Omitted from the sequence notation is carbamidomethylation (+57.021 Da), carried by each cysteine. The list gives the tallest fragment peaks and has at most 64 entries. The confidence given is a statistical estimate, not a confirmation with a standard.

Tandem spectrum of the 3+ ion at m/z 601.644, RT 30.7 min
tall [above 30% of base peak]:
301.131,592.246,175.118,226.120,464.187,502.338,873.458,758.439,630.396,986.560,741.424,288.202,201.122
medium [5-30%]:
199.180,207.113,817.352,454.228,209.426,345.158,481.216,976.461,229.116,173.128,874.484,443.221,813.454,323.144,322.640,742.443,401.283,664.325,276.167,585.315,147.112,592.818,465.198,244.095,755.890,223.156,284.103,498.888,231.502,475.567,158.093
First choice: YHYQPQLDQQTLIR
Est. probability: 0.99
PTMs: none | Elemental formula: C81H123N23O24 | Cleavages seen: 11 of 13 | Species: Homo sapiens | Order not fixed by the main ion series: Y1-H2, L7-D8
Fragment annotation: b(2) (301.131), b(4) (592.246), y(1) (175.118), QP internal (226.120), b(3) (464.187), y(4) (502.338), y(6) (758.439), y(5) (630.396), y(8) (986.560), y(6)-NH3 (741.424), y(2) (288.202), LD-CO internal (201.122), b(6) (817.352), PQLD internal (454.228), b(5)^2+ (345.158), LD internal (229.116), y(3) (401.283), y(1)-NH3 (158.093)

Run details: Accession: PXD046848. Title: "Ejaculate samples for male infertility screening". The sample was taken from Homo sapiens. The study compares the proteome of whole ejaculate with the proteomes of seminal plasma and spermatozoa separated from the same ejaculate. The aim is to judge whether ejaculate can serve as a simple specimen for protein markers of male fertility. Semen came from three healthy normozoospermic fertile donors; each fraction was measured by label-free shotgun proteomics with technical replicate injections. Conditions of this sample: material: spermatozoa; clinical group: healthy normozoospermic fertile. Proteins were cut into peptides with trypsin. MS used: Q Exactive HF.